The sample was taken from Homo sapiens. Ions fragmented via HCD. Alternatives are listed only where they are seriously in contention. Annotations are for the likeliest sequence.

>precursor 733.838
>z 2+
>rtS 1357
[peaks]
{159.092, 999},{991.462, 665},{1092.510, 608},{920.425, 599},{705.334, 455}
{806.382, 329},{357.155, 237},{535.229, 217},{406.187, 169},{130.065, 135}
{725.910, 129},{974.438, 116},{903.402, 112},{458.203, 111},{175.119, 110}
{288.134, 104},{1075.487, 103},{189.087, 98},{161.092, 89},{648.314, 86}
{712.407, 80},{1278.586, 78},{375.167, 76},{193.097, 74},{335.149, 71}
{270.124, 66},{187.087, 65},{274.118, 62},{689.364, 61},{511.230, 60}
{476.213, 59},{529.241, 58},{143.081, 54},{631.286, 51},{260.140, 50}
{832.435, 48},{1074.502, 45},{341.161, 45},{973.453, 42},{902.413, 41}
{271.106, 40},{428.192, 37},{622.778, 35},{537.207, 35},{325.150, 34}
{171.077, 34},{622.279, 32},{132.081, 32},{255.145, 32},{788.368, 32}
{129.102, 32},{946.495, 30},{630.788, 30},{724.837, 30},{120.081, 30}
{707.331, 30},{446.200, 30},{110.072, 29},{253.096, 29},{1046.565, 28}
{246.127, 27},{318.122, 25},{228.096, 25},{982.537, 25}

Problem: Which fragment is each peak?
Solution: 175.119 y1 +R, 335.149 y2 +C[Carbamidomethyl], 406.187 y3 +A, 535.229 y4 +E, 648.314 y5 +I, 705.334 y6 +G, 806.382 y7 +T, 920.425 y8 +N, 991.462 y9 +A, 1092.510 y10 +T, 1278.586 y11 +W, 189.087 b2 +TS, 375.167 b3 +W, 476.213 b4 +T, 318.122 y2-NH3, 631.286 y5-NH3, 788.368 y7-H2O, 902.413 y8-H2O, 903.402 y8-NH3, 973.453 y9-H2O, 974.438 y9-NH3, 1074.502 y10-H2O, 1075.487 y10-NH3, 630.788 y11-H2O^2+, 171.077 b2-H2O, 357.155 b3-H2O, 458.203 b4-H2O, 529.241 b5-H2O, 161.092 a2, 724.837 p-H2O^2+, 260.140 int. WT-CO, 270.124 int. WT-H2O, 274.118 int. SW, 288.134 int. WT, 446.200 int. SWTA, 159.092 Imm-W

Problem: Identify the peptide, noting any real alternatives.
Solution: TSWTANTGIEAC[Carbamidomethyl]R (very strong)